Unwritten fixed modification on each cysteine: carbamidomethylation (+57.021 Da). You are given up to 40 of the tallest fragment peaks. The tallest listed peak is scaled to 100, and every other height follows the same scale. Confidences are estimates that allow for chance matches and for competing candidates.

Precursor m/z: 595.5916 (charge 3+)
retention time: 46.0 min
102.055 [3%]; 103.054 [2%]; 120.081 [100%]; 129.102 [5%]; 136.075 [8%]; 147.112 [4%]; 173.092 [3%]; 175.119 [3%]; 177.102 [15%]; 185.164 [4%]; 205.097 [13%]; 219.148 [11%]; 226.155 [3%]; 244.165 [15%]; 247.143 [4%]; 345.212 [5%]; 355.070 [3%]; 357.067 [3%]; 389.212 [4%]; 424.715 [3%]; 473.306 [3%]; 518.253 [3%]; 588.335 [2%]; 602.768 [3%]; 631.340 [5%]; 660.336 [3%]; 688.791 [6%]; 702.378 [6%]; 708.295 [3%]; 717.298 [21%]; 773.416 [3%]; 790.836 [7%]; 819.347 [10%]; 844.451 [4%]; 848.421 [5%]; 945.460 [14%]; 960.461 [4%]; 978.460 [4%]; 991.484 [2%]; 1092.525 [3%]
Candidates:
1) FGFGGDDENEEDKTPK (confidence 0.99)
Mods: none
Chemical formula: C76H109N19O31
Calculated mass: 1783.7537 Da
Mass error: -0.4 ppm
Explained intensity: 69%
Cleavages seen: 11 of 15
Measured neutral mass: 1783.753 Da
Order not fixed by the main ion series: G5-D6, D7-E8, N9-E11
Interpreted peaks: E immonium 102.06 | F immonium 120.08 | y1-H2O 129.10 | y1 147.11 | a2 177.10 | b2 205.10 | y2-H2O 226.16 | y2 244.17 | y3 345.21 | y4 473.31 | y5 588.34 | y10^2+ 602.77 | y12^2+ 688.79 | y13-H2O^2+ 708.30 | y13^2+ 717.30 | y14^2+ 790.84 | y15^2+ 819.35 | y8 960.46
Further peaks fit a co-eluting peptide: VFDQALEGGGAK, charge 2, m/z 596.30; its peaks: b2 247.14 | y5 389.21 | y6 518.25 | y7 631.34 | y8 702.38 | y10 945.46 | y11 1092.53

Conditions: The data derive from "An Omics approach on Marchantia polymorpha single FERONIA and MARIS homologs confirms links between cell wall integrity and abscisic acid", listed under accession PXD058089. In terms of species, the sample is from Marchantia polymorpha. The sample was digested using trypsin. Fragmentation was carried out by HCD, with Q Exactive Plus as the instrument.